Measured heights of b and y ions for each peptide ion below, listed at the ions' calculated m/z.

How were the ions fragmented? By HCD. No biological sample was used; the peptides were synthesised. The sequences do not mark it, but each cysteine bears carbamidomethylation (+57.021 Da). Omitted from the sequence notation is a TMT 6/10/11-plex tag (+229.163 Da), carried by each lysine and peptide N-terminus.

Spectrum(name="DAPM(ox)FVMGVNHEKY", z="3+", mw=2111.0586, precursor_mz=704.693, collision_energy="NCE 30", ms2={182.081: (4, "y1"), 345.197: (22, "b1"), 403.224: (57, "y4^2"), 416.234: (47, "b2"), 460.245: (49, "y5^2"), 509.780: (15, "y6^2"), 513.287: (9, "b3"), 538.290: (43, "y7^2"), 539.339: (70, "y2"), 603.811: (29, "y8^2"), 653.345: (9, "y9^2"), 660.322: (72, "b4"), 668.382: (100, "y3"), 722.849: (12, "b11^2"), 726.879: (4, "y10^2"), 787.371: (8, "b12^2"), 805.441: (54, "y4"), 807.391: (53, "b5"), 848.923: (4, "y12^2"), 884.442: (6, "y13^2"), 906.459: (29, "b6"), 919.484: (57, "y5"), 1018.552: (9, "y6"), 1037.500: (18, "b7"), 1075.573: (36, "y7"), 1094.521: (42, "b8"), 1193.590: (5, "b9"), 1206.614: (23, "y8"), 1307.633: (6, "b10")})

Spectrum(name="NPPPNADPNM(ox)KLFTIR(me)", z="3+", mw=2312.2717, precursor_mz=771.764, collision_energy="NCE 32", ms2={189.135: (16, "y1"), 302.219: (1, "y2"), 344.213: (55, "b1"), 403.266: (1, "y3"), 441.266: (8, "b2"), 510.842: (1, "y6^2"), 550.335: (1, "y4"), 663.419: (2, "y5"), 689.908: (100, "y9^2"), 747.421: (2, "y10^2"), 749.414: (2, "b5"), 782.940: (1, "y11^2"), 820.451: (1, "b6"), 888.487: (3, "y13^2"), 935.478: (43, "b7"), 937.014: (6, "y14^2"), 985.540: (16, "y15^2"), 1063.079: (1, "b15^2"), 1378.808: (2, "y9")})

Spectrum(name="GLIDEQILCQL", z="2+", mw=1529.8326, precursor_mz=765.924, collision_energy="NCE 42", ms2={132.102: (6, "y1"), 260.160: (5, "y2"), 287.192: (12, "b1"), 400.276: (38, "b2"), 420.191: (5, "y3"), 513.360: (38, "b3"), 628.387: (84, "b4"), 757.429: (54, "b5"), 885.488: (100, "b6"), 998.572: (17, "b7"), 1111.656: (2, "b8")})

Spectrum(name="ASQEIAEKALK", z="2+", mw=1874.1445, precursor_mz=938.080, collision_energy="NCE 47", ms2={301.207: (62, "b1"), 376.276: (48, "y1"), 388.239: (48, "b2"), 489.360: (19, "y2"), 516.298: (51, "b3"), 560.397: (17, "y3"), 645.341: (100, "b4"), 658.385: (4, "b8^2"), 758.425: (36, "b5"), 829.462: (23, "b6"), 917.655: (6, "y4"), 958.504: (18, "b7"), 1117.734: (5, "y6"), 1315.762: (6, "b8"), 1386.799: (3, "b9")})

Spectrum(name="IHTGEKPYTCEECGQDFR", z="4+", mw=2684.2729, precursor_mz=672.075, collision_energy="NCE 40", ms2={175.119: (34, "y1"), 240.660: (12, "b2^2"), 291.184: (9, "b3^2"), 319.695: (10, "b4^2"), 322.187: (100, "y2"), 343.254: (36, "b1"), 375.566: (34, "b6^3"), 384.216: (15, "b5^2"), 391.666: (1, "y6^2"), 407.917: (8, "b7^3"), 437.214: (12, "y3"), 462.271: (6, "b8^3"), 480.313: (31, "b2"), 495.954: (1, "b9^3"), 562.845: (89, "b6^2"), 565.273: (7, "y4"), 581.361: (6, "b3"), 611.371: (4, "b7^2"), 622.294: (38, "y5"), 638.382: (5, "b4"), 692.903: (15, "b8^2"), 743.427: (9, "b9^2"), 767.425: (16, "b5"), 782.325: (39, "y6"), 823.442: (4, "b10^2"), 887.964: (6, "b11^2"), 911.368: (26, "y7"), 952.485: (3, "b12^2"), 959.935: (2, "y13^2"), 1040.410: (14, "y8"), 1200.441: (8, "y9"), 1301.489: (6, "y10"), 1464.552: (2, "y11"), 1561.605: (2, "y12")})

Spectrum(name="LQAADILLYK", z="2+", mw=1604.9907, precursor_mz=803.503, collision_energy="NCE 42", ms2={343.254: (43, "b1"), 376.276: (44, "y1"), 471.313: (47, "b2"), 539.339: (38, "y2"), 542.350: (23, "b3"), 613.387: (14, "b4"), 652.423: (26, "y3"), 728.414: (100, "b5"), 765.507: (16, "y4"), 841.498: (41, "b6"), 878.591: (13, "y5"), 954.582: (29, "b7"), 993.618: (5, "y6"), 1064.655: (4, "y7"), 1067.666: (10, "b8"), 1135.692: (5, "y8"), 1263.751: (2, "y9")})

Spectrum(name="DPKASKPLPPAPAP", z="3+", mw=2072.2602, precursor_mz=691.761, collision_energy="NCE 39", ms2={116.071: (100, "y1"), 187.108: (31, "y2"), 284.160: (35, "y3"), 345.197: (76, "b1"), 355.198: (3, "y4"), 400.258: (3, "b3^2"), 435.776: (2, "b4^2"), 442.250: (2, "b2"), 452.250: (6, "y5"), 479.292: (3, "b5^2"), 549.303: (21, "y6"), 657.921: (44, "b6^2"), 706.447: (13, "b7^2"), 762.990: (69, "b8^2"), 799.508: (3, "b3"), 811.516: (6, "b9^2"), 816.516: (3, "y12^2"), 860.042: (3, "b10^2"), 870.545: (3, "b4"), 895.561: (13, "b11^2"), 957.577: (5, "b5"), 1524.972: (2, "b8")})

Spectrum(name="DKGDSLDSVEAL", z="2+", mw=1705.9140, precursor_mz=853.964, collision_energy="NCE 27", ms2={132.102: (3, "y1"), 203.139: (2, "y2"), 332.182: (2, "y3"), 345.197: (7, "b1"), 537.813: (4, "b6^2"), 595.327: (52, "b7^2"), 638.843: (21, "b8^2"), 688.377: (38, "b9^2"), 752.898: (100, "b10^2"), 788.417: (77, "b11^2"), 833.425: (1, "y8"), 874.503: (5, "b4"), 1074.620: (1, "b6"), 1189.646: (2, "b7"), 1276.678: (1, "b8"), 1362.731: (2, "y11"), 1375.747: (2, "b9")})

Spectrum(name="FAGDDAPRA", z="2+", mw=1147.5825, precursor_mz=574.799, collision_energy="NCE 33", ms2={246.156: (1, "y2"), 343.209: (17, "y3"), 377.239: (12, "b1"), 414.246: (100, "y4"), 448.276: (6, "b2"), 505.297: (2, "b3"), 529.273: (35, "y5"), 530.275: (21, "b8^2"), 620.324: (37, "b4"), 701.321: (4, "y7"), 735.351: (70, "b5"), 772.358: (8, "y8"), 806.388: (19, "b6")})